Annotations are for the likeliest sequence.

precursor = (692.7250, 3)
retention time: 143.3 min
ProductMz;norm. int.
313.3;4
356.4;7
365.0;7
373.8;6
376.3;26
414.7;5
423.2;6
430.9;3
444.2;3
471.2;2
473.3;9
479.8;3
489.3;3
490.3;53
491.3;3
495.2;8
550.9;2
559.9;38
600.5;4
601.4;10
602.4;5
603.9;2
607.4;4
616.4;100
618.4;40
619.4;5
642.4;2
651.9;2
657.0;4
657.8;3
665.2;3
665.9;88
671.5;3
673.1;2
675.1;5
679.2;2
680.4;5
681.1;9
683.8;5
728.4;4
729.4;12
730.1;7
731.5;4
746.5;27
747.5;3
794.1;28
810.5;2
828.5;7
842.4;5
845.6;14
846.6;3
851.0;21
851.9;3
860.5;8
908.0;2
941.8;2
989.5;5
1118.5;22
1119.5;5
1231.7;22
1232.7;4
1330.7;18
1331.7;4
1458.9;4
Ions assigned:
616.4 → b9^2+
665.9 → b10^2+
490.3 → y2
618.4 → y3 or b4
559.9 → b8^2+
794.1 → b12^2+
746.5 → y4
376.3 → y1
1118.5 → b8
1231.7 → b9
851.0 → b13^2+
1330.7 → b10
845.6 → y5
729.4 → y4-17
601.4 → y3-17
473.3 → y2-17
860.5 → b6
828.5 → y5-17
373.8 → y4^2+
989.5 → b7
1119.5 → b8 M+1
602.4 → y3-17 M+1
731.5 → b5
657.0 → b10-18^2+
607.4 → b9-18^2+
728.4 → y4-18
1331.7 → b10 M+1
1232.7 → b9 M+1
846.6 → y5 M+1
491.3 → y2 M+1
747.5 → y4 M+1
479.8 → y6^2+
550.9 → b8-18^2+
Proposed sequence: [+229.1629]-TISSLEEEIVQQNK[+229.1629] (99%)
Precursor mass error: +0.8 ppm; Species: Homo sapiens; Precursor neutral mass: 2075.153 Da; Stretches of unproven order: T1-L5

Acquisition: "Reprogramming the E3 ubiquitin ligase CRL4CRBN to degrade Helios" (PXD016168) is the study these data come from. Taxonomy: Homo sapiens. Sample conditions: run type: fraction series; strain: Jurkat; material: cells; health: T-cell acute lymphoblastic leukemia cell line; time: 4 hours; tmt channels: vehicle (DMSO) x3, ALV1 1 µM, ALV2 1 µM; fraction: 9. Protein cleavage by trypsin. Tandem mass spectra were obtained on Orbitrap Fusion Lumos by means of CID fragmentation. The fragment scans are low resolution (about ±0.5 m/z).